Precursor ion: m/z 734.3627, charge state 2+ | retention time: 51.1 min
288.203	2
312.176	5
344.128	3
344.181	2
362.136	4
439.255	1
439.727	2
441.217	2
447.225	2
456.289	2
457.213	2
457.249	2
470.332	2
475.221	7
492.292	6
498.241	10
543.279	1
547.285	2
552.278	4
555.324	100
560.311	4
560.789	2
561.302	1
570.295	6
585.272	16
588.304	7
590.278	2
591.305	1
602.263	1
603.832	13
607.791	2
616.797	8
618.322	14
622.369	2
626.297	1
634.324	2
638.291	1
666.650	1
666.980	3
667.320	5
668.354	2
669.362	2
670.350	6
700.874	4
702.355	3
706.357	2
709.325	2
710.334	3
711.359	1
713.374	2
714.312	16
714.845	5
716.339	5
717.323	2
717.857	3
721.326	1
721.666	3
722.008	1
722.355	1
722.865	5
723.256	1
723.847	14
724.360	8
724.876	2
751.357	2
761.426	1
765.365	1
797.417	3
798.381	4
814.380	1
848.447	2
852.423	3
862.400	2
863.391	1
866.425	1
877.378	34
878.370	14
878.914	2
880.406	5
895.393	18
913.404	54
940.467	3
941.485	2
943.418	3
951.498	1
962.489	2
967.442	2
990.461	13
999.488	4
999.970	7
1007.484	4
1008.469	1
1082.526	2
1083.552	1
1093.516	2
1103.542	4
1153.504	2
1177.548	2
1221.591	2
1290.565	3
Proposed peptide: EAFLEHADPPVSR, probability 99%
Modified residues: none; Theoretical neutral mass: 1466.7154 Da; Precursor error: -3.1 ppm; Share of listed intensity explained: 40%; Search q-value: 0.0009; Stretches of unproven order: E1-A2, H6-A7, P9-R13
Peak labels: 439.73 (y8^2+), 552.28 (y10-NH3^2+), 555.32 (y5), 560.79 (y10^2+), 590.28 (b5), 634.32 (y11^2+), 670.35 (y6), 709.33 (b6-H2O), 724.36 (y7-NH3), 798.38 (b7), 895.39 (b8-H2O), 913.40 (b8), 990.46 (y9-NH3), 1007.48 (y9), 1103.54 (y10-NH3)

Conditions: Digestion protease: trypsin. Fragment spectra were generated by CID and measured on LTQ Orbitrap Velos.